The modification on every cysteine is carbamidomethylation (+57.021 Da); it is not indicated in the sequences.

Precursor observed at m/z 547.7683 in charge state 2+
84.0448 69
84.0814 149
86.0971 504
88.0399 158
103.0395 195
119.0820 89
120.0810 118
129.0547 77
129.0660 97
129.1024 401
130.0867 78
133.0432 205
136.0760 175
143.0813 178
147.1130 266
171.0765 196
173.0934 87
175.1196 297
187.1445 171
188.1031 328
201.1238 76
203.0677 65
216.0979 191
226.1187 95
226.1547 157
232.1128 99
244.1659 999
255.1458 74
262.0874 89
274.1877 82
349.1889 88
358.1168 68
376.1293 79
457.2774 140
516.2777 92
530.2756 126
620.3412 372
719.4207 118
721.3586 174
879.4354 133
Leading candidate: NTCVYGGVPK
Confidence: very high, 99%
Modifications: only the fixed ones; Matched intensity: 54%; Bonds covered: 6 of 9; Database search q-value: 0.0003; Protein: ATP-dependent RNA helicase DBP2 (DBP2, P24783); Location: 217-226
Marked peaks: y1 at 147.1130, y2 at 244.1659, y5 at 457.2774, y6 at 620.3412, y8 at 879.4354, b2 at 216.0979, b3 at 376.1293, y1-H2O at 129.1024, y1-NH3 at 130.0867, y2-H2O at 226.1547, b3-H2O at 358.1168, a2 at 188.1031, int(TC) at 262.0874, imm. K-NH3 at 84.0814, imm. C(cam) at 133.0432, imm. Y at 136.0760

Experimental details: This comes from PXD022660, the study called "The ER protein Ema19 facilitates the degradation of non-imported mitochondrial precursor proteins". Organisms in this study: Chlamydomonas reinhardtii and Saccharomyces cerevisiae. Experimental condition: material: cell lysate; medium: full medium with 2% glucose; extract: GFP-Trap co-immunoprecipitation, on-bead tryptic digest. Digestion was done with trypsin. The instrument was Q Exactive HF. Fragment m/z values are singly charged equivalents where a charge could be assigned, and as recorded otherwise.